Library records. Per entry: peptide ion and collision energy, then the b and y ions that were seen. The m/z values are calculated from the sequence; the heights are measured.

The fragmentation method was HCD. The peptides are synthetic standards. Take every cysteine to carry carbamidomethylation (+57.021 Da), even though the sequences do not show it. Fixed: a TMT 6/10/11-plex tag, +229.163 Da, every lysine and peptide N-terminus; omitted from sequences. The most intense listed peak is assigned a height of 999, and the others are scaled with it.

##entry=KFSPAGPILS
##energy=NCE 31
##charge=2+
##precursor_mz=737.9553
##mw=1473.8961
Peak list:
219.134 : 30 [y2]
429.271 : 30 [y4]
486.292 : 20 [y5]
495.313 : 110 [b5^2+]
523.824 : 340 [b6^2+]
572.350 : 200 [b7^2+]
587.428 : 20 [b1]
628.892 : 999 [b8^2+]
654.382 : 30 [y7]
685.434 : 500 [b9^2+]
734.497 : 20 [b2]
821.529 : 50 [b3]
989.618 : 40 [b5]
1046.640 : 60 [b6]
1256.777 : 10 [b8]
//

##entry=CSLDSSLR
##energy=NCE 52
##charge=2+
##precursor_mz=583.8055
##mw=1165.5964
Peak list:
175.119 : 999 [y1]
288.203 : 110 [y2]
375.235 : 60 [y3]
390.201 : 360 [b1]
462.267 : 539 [y4]
477.233 : 430 [b2]
577.294 : 40 [y5]
590.317 : 150 [b3]
690.378 : 20 [y6]
705.344 : 500 [b4]
777.410 : 30 [y7]
792.376 : 100 [b5]
879.408 : 20 [b6]
//

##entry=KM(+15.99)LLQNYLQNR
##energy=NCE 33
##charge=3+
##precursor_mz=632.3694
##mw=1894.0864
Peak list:
175.119 : 841 [y1]
289.162 : 193 [y2]
294.218 : 526 [b1^2+]
367.735 : 298 [b2^2+]
417.220 : 333 [y3]
424.277 : 579 [b3^2+]
480.819 : 631 [b4^2+]
530.305 : 421 [y4]
544.849 : 473 [b5^2+]
601.870 : 999 [b6^2+]
683.402 : 526 [b7^2+]
693.368 : 403 [y5]
739.944 : 298 [b8^2+]
803.973 : 123 [b9^2+]
807.411 : 719 [y6]
860.995 : 105 [b10^2+]
935.469 : 666 [y7]
960.632 : 53 [b4]
1048.553 : 403 [y8]
1161.637 : 193 [y9]
//

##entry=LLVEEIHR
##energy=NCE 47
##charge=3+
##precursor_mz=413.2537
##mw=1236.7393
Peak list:
156.593 : 40 [y2^2+]
175.119 : 390 [y1]
312.178 : 160 [y2]
343.254 : 999 [b1]
425.262 : 70 [y3]
456.338 : 509 [b2]
554.305 : 50 [y4]
555.407 : 80 [b3]
683.347 : 20 [y5]
684.449 : 30 [b4]
//

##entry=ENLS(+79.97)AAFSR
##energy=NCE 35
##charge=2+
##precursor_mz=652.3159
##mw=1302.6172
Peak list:
175.119 : 999 [y1]
262.151 : 280 [y2]
359.213 : 649 [b1]
409.219 : 250 [y3]
473.256 : 480 [b2]
480.257 : 160 [y4]
551.294 : 470 [y5]
586.340 : 300 [b3]
895.412 : 50 [b6]
//